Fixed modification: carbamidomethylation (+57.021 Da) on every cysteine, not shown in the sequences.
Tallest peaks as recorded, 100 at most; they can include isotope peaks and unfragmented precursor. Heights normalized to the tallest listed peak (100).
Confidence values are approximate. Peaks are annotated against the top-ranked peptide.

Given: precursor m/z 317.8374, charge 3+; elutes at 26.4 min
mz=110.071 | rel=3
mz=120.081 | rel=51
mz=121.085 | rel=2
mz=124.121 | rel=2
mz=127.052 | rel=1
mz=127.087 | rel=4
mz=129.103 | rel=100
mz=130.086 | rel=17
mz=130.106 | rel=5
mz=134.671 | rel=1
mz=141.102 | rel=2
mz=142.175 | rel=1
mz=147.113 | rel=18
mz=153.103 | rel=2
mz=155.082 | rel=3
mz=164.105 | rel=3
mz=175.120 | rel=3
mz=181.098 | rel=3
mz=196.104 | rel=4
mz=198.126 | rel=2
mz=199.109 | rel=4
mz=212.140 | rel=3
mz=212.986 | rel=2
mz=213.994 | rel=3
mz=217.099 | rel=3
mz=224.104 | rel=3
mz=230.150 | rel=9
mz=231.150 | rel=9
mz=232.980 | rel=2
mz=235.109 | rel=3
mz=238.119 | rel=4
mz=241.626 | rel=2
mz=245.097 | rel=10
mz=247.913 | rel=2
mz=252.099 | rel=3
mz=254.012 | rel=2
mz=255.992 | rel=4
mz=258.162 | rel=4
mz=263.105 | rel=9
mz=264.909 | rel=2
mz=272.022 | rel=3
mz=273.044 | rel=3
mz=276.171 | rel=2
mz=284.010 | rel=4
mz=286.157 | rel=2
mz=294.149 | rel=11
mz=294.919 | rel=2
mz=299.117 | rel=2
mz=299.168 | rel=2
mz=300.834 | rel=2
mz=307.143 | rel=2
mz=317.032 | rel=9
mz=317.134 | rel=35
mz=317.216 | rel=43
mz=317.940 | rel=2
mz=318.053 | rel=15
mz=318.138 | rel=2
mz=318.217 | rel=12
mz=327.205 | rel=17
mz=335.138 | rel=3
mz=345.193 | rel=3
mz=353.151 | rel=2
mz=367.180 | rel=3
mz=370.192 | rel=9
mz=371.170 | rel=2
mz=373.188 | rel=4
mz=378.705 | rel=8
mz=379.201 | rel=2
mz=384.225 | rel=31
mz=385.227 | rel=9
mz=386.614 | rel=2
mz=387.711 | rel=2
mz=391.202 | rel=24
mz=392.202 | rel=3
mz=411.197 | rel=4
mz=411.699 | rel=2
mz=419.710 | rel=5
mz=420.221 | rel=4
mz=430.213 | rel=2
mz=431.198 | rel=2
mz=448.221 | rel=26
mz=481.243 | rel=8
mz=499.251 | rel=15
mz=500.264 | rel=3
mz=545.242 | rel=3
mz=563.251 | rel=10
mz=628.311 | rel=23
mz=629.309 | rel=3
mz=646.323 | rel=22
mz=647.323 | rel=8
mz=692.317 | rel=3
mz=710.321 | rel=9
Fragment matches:
m/z 147.11: y1
m/z 294.15: y2
m/z 391.20: y3
m/z 196.10: y3++
m/z 448.22: y4
m/z 563.25: y5
m/z 710.32: y6
m/z 419.71: y7++
m/z 129.10: y1-H2O
m/z 130.09: y1-NH3
m/z 230.15: y2-CH4SO
m/z 327.21: y3-CH4SO
m/z 164.11: y3-CH4SO++
m/z 384.23: y4-CH4SO
m/z 430.21: y4-H2O
m/z 431.20: y4-NH3
m/z 499.25: y5-CH4SO
m/z 545.24: y5-H2O
m/z 646.32: y6-CH4SO
m/z 387.71: y7-CH4SO++
m/z 411.20: y7-NH3++
m/z 120.08: immonium F
m/z 121.09: immonium F isotope
m/z 130.11: y1-H2O isotope
m/z 385.23: y4-CH4SO isotope
m/z 392.20: y3 isotope
m/z 411.70: y7-NH3++ isotope
m/z 647.32: y6-CH4SO isotope
First choice: LKFDGPM(ox)K
Est. probability: 99%
Chemical formula: C43H70N10O12S
Theoretical neutral mass: 950.4895 Da
Precursor error: +0.9 ppm
Backbone bonds with an ion: 7 of 7
Protein match: Gamma-aminobutyric acid receptor subunit alpha-3 (GABRA3, P34903)
Protein's organism: Homo sapiens

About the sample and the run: Species of origin: Homo sapiens. Cleavage enzyme: trypsin. Ion dissociation was performed by HCD.